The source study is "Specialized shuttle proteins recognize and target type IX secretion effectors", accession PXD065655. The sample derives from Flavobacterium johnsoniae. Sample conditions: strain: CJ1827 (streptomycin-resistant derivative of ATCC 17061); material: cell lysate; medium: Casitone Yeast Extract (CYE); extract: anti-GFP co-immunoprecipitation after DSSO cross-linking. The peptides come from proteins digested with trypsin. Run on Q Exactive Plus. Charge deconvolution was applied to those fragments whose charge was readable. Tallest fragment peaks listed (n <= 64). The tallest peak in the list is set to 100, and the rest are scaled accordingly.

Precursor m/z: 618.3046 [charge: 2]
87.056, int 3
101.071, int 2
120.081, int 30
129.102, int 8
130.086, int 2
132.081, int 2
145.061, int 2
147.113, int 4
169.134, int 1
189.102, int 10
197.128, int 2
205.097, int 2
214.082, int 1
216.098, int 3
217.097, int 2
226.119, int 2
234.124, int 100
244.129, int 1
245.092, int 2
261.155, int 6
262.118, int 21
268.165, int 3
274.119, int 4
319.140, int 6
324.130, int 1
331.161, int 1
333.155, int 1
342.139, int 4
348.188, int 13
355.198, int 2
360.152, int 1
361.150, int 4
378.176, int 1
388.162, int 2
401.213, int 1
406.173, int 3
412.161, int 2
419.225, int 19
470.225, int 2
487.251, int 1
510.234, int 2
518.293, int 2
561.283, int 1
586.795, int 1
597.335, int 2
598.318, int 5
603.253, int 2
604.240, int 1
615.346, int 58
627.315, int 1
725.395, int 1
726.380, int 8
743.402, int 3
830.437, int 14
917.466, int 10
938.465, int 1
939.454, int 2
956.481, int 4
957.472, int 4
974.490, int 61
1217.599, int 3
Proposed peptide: [+57.0215]-GFGSSQPVASNK (0.75)
Explained peaks: 87.056 (a1); 101.071 (immonium Q); 120.081 (immonium F); 129.102 (y1-H2O); 130.086 (y1-NH3); 145.061 (internal GS); 147.113 (y1); 169.134 (internal PV-CO); 197.128 (internal PV); 205.097 (internal FG); 216.098 (internal SQ); 226.119 (internal QP); 234.124 (a2); 244.129 (y2-NH3); 261.155 (y2); 262.118 (b2); 268.165 (internal PVA); 319.140 (b3); 331.161 (y3-NH3); 348.188 (y3); 355.198 (internal PVAS); 360.152 (internal GSSQ); 378.176 (a4); 388.162 (b4-H2O); 401.213 (y4-H2O); 406.173 (b4); 419.225 (y4); 518.293 (y5); 561.283 (y11++); 597.335 (y6-H2O); 598.318 (y6-NH3); 603.253 (b6-H2O); 604.240 (b6-NH3); 615.346 (y6); 725.395 (y7-H2O); 726.380 (y7-NH3); 743.402 (y7); 830.437 (y8); 917.466 (y9); 956.481 (y10-H2O); 974.490 (y10)